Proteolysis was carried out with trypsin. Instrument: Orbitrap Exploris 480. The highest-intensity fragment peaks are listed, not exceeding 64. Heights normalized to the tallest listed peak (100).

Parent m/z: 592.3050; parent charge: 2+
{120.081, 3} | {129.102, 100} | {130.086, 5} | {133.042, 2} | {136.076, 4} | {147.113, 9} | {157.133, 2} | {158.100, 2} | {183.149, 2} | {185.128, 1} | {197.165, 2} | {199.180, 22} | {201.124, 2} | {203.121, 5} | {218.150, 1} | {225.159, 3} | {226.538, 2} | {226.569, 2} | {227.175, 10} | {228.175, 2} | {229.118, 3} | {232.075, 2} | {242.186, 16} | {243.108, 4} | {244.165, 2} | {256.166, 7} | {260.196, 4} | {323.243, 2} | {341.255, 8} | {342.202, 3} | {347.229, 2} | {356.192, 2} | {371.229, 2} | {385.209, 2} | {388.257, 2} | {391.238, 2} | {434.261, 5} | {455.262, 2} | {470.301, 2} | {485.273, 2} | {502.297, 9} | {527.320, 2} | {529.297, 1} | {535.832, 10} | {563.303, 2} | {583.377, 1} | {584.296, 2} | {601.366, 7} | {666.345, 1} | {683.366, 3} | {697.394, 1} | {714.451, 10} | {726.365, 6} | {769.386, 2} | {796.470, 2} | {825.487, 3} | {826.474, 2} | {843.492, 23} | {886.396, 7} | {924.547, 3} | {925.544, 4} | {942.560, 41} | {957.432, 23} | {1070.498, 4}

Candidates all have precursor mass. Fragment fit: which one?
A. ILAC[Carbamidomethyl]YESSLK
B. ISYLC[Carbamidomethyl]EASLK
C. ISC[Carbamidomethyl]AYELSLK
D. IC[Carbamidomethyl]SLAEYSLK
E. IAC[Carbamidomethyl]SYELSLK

Chosen: A (ILAC[Carbamidomethyl]YESSLK).

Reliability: 99%
Fragment matches:
129.102  y1-18
130.086  y1-17
133.042  Imm-C(cam)
136.076  Imm-Y
147.113  y1
199.180  a2
227.175  b2
242.186  y2-18
260.196  y2
347.229  y3
434.261  y4
563.303  y5
726.365  y6
886.396  y7
957.432  y8